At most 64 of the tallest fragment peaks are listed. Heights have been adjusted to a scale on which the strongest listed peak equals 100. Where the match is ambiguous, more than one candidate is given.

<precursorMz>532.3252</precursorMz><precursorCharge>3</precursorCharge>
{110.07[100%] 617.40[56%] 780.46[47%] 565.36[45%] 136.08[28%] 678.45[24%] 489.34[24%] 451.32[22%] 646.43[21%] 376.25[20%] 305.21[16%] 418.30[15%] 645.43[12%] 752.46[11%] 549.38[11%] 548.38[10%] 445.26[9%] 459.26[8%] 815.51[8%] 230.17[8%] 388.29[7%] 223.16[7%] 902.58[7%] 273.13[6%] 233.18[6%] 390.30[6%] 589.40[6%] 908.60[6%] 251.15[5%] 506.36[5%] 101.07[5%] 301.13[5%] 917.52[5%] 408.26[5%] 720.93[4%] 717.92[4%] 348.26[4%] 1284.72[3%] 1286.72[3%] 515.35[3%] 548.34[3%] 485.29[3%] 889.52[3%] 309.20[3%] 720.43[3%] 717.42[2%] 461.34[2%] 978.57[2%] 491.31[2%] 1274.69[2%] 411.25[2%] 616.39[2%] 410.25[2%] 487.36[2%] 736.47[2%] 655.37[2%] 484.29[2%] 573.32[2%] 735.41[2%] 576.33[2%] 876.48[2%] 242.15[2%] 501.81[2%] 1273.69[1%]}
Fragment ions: 110.07 immonium H; 617.40 b3; 780.46 b4; 565.36 y2; 136.08 immonium Y; 678.45 y3; 489.34 b2; 451.32 y1; 376.25 b1; 305.21 whole tag; 752.46 a4; 459.26 b5++; 815.51 y4; 223.16 internal HI-CO; 273.13 internal YH-CO; 589.40 a3; 251.15 internal HI; 101.07 immonium Q; 301.13 internal YH; 917.52 b5; 408.26 y4++; 348.26 a1; 548.34 y2-NH3; 889.52 a5; 461.34 a2; 978.57 y5; 242.15 internal LQ
Peptide matches:
1. [+304.2071]-ALQYHINK[+304.2071] (prob. 99%)
Modifications: a TMTpro tag on the N-terminus and a TMTpro tag on K8
Chemical formula: C61[13C]14H121N15[15N]4O18
Monoisotopic mass: 1593.9488 Da
Mass error: +3.1 ppm
Intensity explained: 72%
Bond coverage: 7 of 7
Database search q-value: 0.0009
Peptide ends: one end was not made by the enzyme

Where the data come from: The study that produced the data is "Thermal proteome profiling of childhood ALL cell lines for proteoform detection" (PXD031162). Organism(s): Homo sapiens. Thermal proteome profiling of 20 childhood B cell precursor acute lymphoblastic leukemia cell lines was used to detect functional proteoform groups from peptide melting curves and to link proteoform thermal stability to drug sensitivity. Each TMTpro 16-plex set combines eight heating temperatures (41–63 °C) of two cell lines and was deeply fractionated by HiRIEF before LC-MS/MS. Sample details: material: cells; health: childhood B cell precursor acute lymphoblastic leukemia; extract: soluble protein after heat treatment; fraction: 57. The proteins had been digested by trypsin. Fragmentation by HCD; spectra measured on Q Exactive HF.